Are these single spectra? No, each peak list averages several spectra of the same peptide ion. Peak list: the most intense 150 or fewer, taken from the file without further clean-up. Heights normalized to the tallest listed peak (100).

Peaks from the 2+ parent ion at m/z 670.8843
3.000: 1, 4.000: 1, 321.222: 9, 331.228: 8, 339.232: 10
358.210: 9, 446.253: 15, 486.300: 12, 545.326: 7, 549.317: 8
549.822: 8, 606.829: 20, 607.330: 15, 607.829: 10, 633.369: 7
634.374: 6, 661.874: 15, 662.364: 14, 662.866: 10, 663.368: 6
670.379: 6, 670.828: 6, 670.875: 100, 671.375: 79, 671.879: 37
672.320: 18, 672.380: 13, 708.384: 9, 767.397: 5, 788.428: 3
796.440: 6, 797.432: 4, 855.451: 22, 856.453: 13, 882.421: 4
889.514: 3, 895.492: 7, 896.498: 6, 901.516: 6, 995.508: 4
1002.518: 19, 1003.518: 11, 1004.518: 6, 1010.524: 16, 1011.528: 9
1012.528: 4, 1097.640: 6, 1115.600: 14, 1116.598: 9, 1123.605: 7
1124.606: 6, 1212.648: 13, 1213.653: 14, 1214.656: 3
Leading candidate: KPLFFYVN(deam)LAK (prob. 0.99)
Mods: deamidation on N8
Calculated mass: 1339.7540 Da
Matched intensity: 88%
Backbone bonds with an ion: 9 of 10
Assignments: 321.222 -> b3-18; 331.228 -> y3; 339.232 -> b3; 358.210 -> internal-PLF; 446.253 -> y4; 486.300 -> b4; 545.326 -> y5; 606.829 -> y10^2; 607.330 -> y10^2 iso1; 607.829 -> y10^2 iso2; 633.369 -> b5; 661.874 -> p-18^2; 662.364 -> p-17^2; 662.866 -> p-17^2 iso1; 663.368 -> p-17^2 iso2; 670.875 -> p^2; 671.375 -> p^2 iso1; 671.879 -> p^2 iso2; 672.380 -> p^2 iso3; 708.384 -> y6; 767.397 -> internal-PLFFYV; 796.440 -> b6; 797.432 -> b6 iso1; 855.451 -> y7; 856.453 -> y7 iso1; 895.492 -> b7; 896.498 -> b7 iso1; 1002.518 -> y8; 1003.518 -> y8 iso1; 1004.518 -> y8 iso2; 1010.524 -> b8; 1011.528 -> b8 iso1; 1012.528 -> b8 iso2; 1115.600 -> y9; 1116.598 -> y9 iso1; 1123.605 -> b9; 1124.606 -> b9 iso1; 1212.648 -> y10; 1213.653 -> y10 iso1; 1214.656 -> y10 iso2

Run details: Origin (species): Zea mays. Precursor fragmentation: CID.